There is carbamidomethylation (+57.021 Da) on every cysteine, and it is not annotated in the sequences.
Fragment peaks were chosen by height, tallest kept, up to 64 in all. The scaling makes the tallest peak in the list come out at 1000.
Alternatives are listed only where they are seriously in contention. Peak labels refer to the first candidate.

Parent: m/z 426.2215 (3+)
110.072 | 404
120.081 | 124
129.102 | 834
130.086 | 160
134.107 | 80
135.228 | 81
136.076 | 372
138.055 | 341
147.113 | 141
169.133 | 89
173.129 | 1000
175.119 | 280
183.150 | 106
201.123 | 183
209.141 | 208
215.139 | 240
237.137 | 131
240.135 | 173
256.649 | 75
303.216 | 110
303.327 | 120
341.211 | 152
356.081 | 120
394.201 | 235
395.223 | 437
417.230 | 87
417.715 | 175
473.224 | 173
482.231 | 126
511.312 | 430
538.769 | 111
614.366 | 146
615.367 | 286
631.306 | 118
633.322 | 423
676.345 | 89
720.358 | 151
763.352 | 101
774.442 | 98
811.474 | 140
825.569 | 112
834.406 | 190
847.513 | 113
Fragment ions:
147.113: y1+
303.216: y2+
633.322: y5+
720.358: y6+
834.406: y7+
482.231: y8++
538.769: y9++
201.123: b2+
129.102: y1-H2O+
130.086: y1-NH3+
473.224: y8-H2O++
173.129: a2+
Best candidate: SILENSTNDRK (near certain)
Modified residues: none
Precursor error: +0.6 ppm
Matched intensity: 39%
Precursor neutral mass: 1275.643 Da

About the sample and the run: Cleavage enzyme: trypsin. The peptide ions were fragmented by HCD.